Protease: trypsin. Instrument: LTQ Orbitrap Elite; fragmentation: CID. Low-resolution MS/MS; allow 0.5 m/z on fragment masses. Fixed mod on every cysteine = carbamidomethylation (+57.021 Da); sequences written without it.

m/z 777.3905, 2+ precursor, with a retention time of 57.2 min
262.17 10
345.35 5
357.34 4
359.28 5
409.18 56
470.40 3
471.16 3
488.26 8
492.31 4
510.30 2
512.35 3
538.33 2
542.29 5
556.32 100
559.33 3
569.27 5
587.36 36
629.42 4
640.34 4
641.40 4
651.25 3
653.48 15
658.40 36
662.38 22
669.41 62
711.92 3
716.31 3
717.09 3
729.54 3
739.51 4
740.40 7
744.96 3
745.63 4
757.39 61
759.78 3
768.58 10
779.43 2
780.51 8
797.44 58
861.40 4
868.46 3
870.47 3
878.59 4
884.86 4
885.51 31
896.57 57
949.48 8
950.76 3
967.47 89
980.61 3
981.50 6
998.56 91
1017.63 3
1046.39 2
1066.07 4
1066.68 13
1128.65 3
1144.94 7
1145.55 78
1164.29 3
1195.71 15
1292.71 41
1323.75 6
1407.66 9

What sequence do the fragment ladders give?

Precursor m/z 777.3905 at 2+ works out to 1552.766 Da neutral mass.

y series read C-terminus first; origin at water plus a proton (19.018):
y2 262.17: +243.15 = a gap that may be D + K/Q, or E + N, or G + W, or R + S (this step gives no order)
y3 409.18: +147.01 = maybe F, or M(+15.99)
y4 556.32: +147.14 = F
y5 669.41: +113.09 = L/I
y6 797.44: +128.03 = K/Q
y7 896.57: +99.13 = V
y8 967.47: +70.90 = A
y9 1066.68: +99.21 = V
y10 1195.71: +129.03 = E
y11 1323.75: +128.04 = K/Q
The whole peptide (MH+) lies 230.02 above the last y ion, matching a gap that may be D + D, or E + T, or M + V (this step gives no order)

Start at 1.007 (a proton) and follow the b series from the N-terminus:
b 359.28: +358.27 = a gap of unknown composition
b 488.26: +128.98 = E
b 587.36: +99.10 = V
b 658.40: +71.04 = A
b 757.39: +98.99 = V
b 885.51: +128.12 = K/Q
b 998.56: +113.05 = L/I
b 1145.55: +146.99 = F
b 1292.71: +147.16 = maybe F, or M(+15.99)
b 1407.66: +114.95 = D
The last b ion falls 128.10 short of MH+ minus water, which corresponds to K/Q

These steps get as far as [230.02 Da](K/Q)EVAV(K/Q)LF[147.16 Da]D(K/Q), leaving the gaps open. Any L could be I.

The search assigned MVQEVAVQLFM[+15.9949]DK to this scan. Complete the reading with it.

- MV: calculated 230.109, observed 230.02
- M[+15.9949]: calculated 147.035, observed 147.16
Calculated mass 1552.763 Da; observed 1552.766 Da.

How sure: almost certain
Fragment assignments: y_2 = 262.17, y_3 = 409.18, y_4 = 556.32, y_5 = 669.41, y_6 = 797.44, y_7 = 896.57, y_8 = 967.47, y_9 = 1066.68, y_10 = 1195.71, y_11 = 1323.75, y_11²⁺ = 662.38, y_12²⁺ = 711.92, b_3 = 359.28, b_4 = 488.26, b_5 = 587.36, b_6 = 658.40, b_7 = 757.39, b_8 = 885.51, b_9 = 998.56, b_10 = 1145.55, b_11 = 1292.71, b_12 = 1407.66, y_4-H2O = 538.33, y_6-H2O = 779.43, y_6-NH3 = 780.51, y_7-H2O = 878.59, y_8-H2O = 949.48, y_11-H2O²⁺ = 653.48, b_4-H2O = 470.40, b_4-NH3 = 471.16, b_5-H2O = 569.27, b_6-H2O = 640.34, b_6-NH3 = 641.40, b_7-H2O = 739.51, b_7-NH3 = 740.40, b_8-NH3 = 868.46, b_9-H2O = 980.61, b_9-NH3 = 981.50, b_10-NH3 = 1128.65, a_5 = 559.33, a_7 = 729.54, parent-H2O²⁺ = 768.58